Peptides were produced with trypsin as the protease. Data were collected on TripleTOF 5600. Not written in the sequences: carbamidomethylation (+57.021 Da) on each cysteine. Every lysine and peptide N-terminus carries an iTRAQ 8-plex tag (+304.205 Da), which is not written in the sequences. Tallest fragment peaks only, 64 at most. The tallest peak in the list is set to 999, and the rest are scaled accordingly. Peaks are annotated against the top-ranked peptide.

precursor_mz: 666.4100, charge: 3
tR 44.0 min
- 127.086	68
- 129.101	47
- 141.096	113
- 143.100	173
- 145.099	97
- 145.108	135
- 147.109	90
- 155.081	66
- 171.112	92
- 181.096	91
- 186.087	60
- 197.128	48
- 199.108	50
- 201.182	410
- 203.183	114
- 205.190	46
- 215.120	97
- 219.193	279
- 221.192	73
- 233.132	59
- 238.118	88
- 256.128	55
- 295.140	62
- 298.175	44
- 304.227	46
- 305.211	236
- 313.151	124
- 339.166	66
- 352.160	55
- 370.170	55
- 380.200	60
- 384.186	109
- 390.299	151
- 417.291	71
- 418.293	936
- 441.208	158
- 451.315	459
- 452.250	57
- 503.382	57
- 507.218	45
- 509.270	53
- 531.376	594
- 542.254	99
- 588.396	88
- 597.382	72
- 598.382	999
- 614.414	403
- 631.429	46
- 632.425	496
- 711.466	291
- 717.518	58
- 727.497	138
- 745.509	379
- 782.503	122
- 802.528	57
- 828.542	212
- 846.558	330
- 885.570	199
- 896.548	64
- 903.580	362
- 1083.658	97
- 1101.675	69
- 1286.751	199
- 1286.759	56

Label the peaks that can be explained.
- 127.086: int GP-CO
- 155.081: int GP
- 171.112: int PT-CO
- 181.096: int PT-H2O
- 186.087: int NA
- 199.108: int PT
- 238.118: int TGP-H2O
- 256.128: int TGP
- 295.140: int PTN-H2O
- 305.211: intact tag
- 313.151: int PTN
- 370.170: int GPTN
- 384.186: int PTNA
- 390.299: a1
- 418.293: b1
- 451.315: y1
- 503.382: a2
- 531.376: b2
- 598.382: y2
- 614.414: b3-H2O
- 632.425: b3
- 711.466: y3
- 717.518: a4
- 727.497: b4-H2O
- 745.509: b4
- 782.503: y4
- 828.542: b5-H2O
- 846.558: b5
- 885.570: b6-H2O
- 896.548: y5
- 903.580: b6
- 1083.658: b8-H2O
- 1101.675: b8
- 1286.759: b10

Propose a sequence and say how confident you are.
* IITLTGPTNAIFK (confidence 99%)

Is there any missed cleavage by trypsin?
Zero missed sites.

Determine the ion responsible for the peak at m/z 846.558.
The peak at m/z 846.558 is assigned to b5, which represents the first 5 residues (IITLT), charge 1+.

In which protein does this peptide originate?
Poly(rC)-binding protein 1 (Pcbp1, P60335), residues 58 to 70.

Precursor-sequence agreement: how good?
The calculated m/z equals 666.4134; accordingly, the error equals -5.0 ppm.